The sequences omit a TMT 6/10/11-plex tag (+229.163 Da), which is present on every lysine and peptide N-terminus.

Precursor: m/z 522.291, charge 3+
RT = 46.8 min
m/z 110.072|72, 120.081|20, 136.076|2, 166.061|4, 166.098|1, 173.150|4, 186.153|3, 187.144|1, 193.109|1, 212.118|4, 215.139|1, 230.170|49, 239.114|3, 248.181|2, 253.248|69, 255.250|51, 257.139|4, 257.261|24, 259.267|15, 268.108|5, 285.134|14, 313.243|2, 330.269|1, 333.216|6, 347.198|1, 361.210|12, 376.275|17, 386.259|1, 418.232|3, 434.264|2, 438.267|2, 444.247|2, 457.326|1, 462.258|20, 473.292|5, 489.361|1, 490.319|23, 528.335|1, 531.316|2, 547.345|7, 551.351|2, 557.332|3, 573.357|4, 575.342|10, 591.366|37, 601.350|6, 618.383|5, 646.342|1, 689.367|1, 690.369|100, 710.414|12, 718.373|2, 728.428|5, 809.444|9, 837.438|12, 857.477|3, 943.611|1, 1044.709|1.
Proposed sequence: MTLDFHTNK
P(correct): 0.99
PTMs: only the fixed ones
Intensity explained: 68%
Backbone bonds with an ion: 8 of 8
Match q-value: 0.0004
Observed mass: 1563.851 Da
Stretches of unproven order: none
Marked peaks: H immonium = 110.072; F immonium = 120.081; TL-CO internal = 187.144; TL internal = 215.139; cleaved tag = 230.170; HT internal = 239.114; FH-CO internal = 257.139; FH internal = 285.134; a1 = 333.216; b1 = 361.210; y1 = 376.275; a2 = 434.264; b2-H2O = 444.247; b2 = 462.258; y2-NH3 = 473.292; y2 = 490.319; a3 = 547.345; b3-H2O = 557.332; y3-H2O = 573.357; b3 = 575.342; y3 = 591.366; b4 = 690.369; y4-H2O = 710.414; y4 = 728.428; a5 = 809.444; b5 = 837.438; y5-H2O = 857.477

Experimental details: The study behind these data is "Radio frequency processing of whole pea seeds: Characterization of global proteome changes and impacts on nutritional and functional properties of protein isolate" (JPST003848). The sample was obtained from Lathyrus oleraceus subsp. oleraceus. Sample conditions: material: seed protein isolate. Enzyme used for proteolysis: trypsin. Which instrument? Q Exactive.